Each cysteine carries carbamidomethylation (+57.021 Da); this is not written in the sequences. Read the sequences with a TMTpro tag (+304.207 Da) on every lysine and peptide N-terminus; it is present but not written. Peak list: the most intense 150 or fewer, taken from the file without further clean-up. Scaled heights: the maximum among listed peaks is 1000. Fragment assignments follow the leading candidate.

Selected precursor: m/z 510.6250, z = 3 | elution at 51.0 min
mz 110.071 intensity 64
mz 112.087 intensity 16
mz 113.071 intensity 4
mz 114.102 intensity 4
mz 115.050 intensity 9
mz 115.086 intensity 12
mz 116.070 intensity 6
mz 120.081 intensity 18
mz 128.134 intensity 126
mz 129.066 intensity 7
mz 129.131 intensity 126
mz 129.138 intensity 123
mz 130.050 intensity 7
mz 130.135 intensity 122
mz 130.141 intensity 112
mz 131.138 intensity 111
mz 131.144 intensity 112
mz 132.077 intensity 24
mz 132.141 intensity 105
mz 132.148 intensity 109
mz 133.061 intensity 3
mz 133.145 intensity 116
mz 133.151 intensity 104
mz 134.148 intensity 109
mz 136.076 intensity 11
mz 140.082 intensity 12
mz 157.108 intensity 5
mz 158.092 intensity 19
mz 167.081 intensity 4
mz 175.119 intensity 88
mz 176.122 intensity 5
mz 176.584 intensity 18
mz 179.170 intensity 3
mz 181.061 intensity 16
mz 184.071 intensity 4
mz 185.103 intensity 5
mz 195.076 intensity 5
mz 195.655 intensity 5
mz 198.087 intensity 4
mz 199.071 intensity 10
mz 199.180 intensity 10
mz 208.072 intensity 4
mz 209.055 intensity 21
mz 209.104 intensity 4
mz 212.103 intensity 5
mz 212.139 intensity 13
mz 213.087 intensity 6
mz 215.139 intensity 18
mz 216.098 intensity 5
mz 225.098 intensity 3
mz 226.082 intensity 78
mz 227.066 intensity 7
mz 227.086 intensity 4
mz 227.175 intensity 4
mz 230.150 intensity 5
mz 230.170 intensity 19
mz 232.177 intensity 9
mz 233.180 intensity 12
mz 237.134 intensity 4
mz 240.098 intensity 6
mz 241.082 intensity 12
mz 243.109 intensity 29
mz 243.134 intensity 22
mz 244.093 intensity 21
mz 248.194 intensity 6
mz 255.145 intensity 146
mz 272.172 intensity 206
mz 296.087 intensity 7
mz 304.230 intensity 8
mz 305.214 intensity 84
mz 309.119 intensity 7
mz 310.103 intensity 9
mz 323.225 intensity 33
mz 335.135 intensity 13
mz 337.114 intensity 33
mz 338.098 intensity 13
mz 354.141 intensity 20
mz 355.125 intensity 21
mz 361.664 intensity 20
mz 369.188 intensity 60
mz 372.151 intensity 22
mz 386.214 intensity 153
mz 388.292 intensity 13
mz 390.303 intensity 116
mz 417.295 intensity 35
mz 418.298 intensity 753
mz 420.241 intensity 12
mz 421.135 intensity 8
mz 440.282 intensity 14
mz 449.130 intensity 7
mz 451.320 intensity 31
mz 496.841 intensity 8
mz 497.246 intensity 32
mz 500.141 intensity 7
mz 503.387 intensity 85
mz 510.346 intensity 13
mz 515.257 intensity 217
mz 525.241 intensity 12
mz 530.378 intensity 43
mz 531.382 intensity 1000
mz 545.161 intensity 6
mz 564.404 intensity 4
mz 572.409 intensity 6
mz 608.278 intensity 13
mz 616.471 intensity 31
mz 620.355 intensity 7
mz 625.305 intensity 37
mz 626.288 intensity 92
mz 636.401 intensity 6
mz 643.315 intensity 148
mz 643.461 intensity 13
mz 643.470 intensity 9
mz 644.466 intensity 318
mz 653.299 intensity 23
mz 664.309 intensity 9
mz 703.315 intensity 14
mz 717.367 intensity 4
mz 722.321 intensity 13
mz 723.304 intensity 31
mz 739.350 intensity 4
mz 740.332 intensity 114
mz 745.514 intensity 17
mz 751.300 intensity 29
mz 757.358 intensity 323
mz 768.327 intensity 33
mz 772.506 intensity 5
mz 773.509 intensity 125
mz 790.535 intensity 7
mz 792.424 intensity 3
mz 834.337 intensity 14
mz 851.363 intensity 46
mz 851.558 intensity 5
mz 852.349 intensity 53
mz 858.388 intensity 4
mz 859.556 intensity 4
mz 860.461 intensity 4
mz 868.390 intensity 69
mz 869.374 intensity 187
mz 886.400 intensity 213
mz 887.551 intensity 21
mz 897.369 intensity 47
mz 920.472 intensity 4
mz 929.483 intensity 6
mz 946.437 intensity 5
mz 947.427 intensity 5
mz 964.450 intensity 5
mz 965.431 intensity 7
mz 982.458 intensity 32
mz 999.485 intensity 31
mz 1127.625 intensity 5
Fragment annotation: 112.09 is immonium R-17, 128.13 is reporter ion, 129.13 is reporter ion, 129.14 is reporter ion, 130.14 is reporter ion, 130.14 is reporter ion, 131.14 is reporter ion, 131.14 is reporter ion, 132.14 is reporter ion, 132.15 is reporter ion, 133.15 is reporter ion, 133.15 is reporter ion, 134.15 is reporter ion, 157.11 is y1-18, 158.09 is y1-17, 175.12 is y1, 176.12 is y1 iso1, 199.18 is II-28 internal, 212.10 is NP internal, 215.14 is IE-28 internal, 216.10 is EN-28 internal, 226.08 is EN-18 internal, 227.09 is EN-18 internal iso1, 227.18 is II internal, 243.11 is NQ internal, 243.13 is IE internal, 244.09 is EN internal, 255.15 is y2-17, 272.17 is y2, 305.21 is intact tag, 354.14 is ENQ-18 internal, 369.19 is y3-17, 372.15 is ENQ internal, 386.21 is y3, 390.30 is a1, 418.30 is b1, 497.25 is y4-18, 503.39 is a2, 515.26 is y4, 531.38 is b2, 616.47 is a3, 625.31 is y5-18, 626.29 is y5-17, 643.32 is y5, 644.47 is b3, 739.35 is y6-18, 740.33 is y6-17, 745.51 is a4, 757.36 is y6, 773.51 is b4, 859.56 is a5, 868.39 is y7-18, 869.37 is y7-17, 886.40 is y7, 887.55 is b5, 982.46 is y8-17, 999.49 is y8, 1127.63 is b7-17
First choice: LIIENQENPR, 0.99
Calculated mass: 1528.8534 Da
Precursor mass error: -0.1 ppm
Bonds covered: 9 of 9
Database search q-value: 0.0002
Protein match: LYR motif containing 4 (Lyrm4, D3ZYM7)
Precursor neutral mass: 1528.853 Da
Residues the ladder does not order: none

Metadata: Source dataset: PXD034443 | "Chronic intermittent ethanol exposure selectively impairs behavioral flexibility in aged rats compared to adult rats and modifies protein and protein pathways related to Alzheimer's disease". Organism of origin: Rattus norvegicus. Young adult (8 weeks) and aged (70 weeks) rats received ethanol or water by gavage every other day ten times, then were tested for spatial memory and behavioral flexibility. Hippocampal proteomes and phosphoproteomes were compared between ethanol- and water-treated rats within each age group using TMTpro multiplexing, with one plex per age group fractionated into many runs. Enzyme: trypsin. MS used: Q Exactive HF.